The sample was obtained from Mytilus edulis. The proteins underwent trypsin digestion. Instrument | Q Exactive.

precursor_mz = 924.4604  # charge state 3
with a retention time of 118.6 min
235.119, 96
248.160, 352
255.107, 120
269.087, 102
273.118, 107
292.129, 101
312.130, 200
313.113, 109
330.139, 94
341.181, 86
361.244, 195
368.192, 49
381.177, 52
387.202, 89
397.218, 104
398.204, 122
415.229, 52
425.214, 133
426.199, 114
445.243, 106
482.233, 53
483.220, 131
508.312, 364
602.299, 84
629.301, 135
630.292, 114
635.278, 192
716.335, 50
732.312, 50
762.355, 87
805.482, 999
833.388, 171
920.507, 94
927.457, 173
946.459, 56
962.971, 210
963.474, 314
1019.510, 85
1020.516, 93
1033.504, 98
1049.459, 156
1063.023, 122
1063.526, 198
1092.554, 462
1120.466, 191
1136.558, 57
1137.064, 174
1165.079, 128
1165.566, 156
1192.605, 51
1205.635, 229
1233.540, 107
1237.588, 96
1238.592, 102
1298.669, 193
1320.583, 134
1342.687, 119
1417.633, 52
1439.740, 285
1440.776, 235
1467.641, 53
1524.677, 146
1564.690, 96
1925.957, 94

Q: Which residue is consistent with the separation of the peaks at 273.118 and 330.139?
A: The gap amounts to 57.021; the matching residue is glycine (G) at residue mass 57.021.

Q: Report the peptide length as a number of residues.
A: Peptide length = 28 residues.

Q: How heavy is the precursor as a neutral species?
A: 2770.359 Da, i.e. (m/z − 1.00728) × 3.

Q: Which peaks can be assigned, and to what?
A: internal-PH = 235.119, y2 = 248.160, b3-H2O = 255.107, b3 = 273.118, internal-GFS = 292.129, b4-H2O = 312.130, b4-NH3 = 313.113, b4 = 330.139, y3 = 361.244, b5-H2O = 425.214, b5-NH3 = 426.199, internal-PSIF = 445.243, b6-H2O = 482.233, b6-NH3 = 483.220, y4 = 508.312, b7-H2O = 629.301, b7-NH3 = 630.292, internal-PHIGDD = 635.278, b8-H2O = 716.335, y7 = 805.482, y8 = 920.507, y18^2+ = 927.457, y19^2+ = 962.971, y19^2+ M+1 = 963.474, y20^2+ = 1019.510, y21^2+ = 1063.023, y21^2+ M+1 = 1063.526, y10 = 1092.554, y22^2+ = 1136.558, y23^2+ = 1165.079, y11 = 1205.635, y12 = 1342.687, y13 = 1439.740

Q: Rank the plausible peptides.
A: GNTGLGFSIAGGADNPHIGDDPSIFITK
Posterior probability: 99%

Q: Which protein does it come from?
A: DLG1 (MEDL_20733, A0A8S3RHZ5), residues 188 to 215.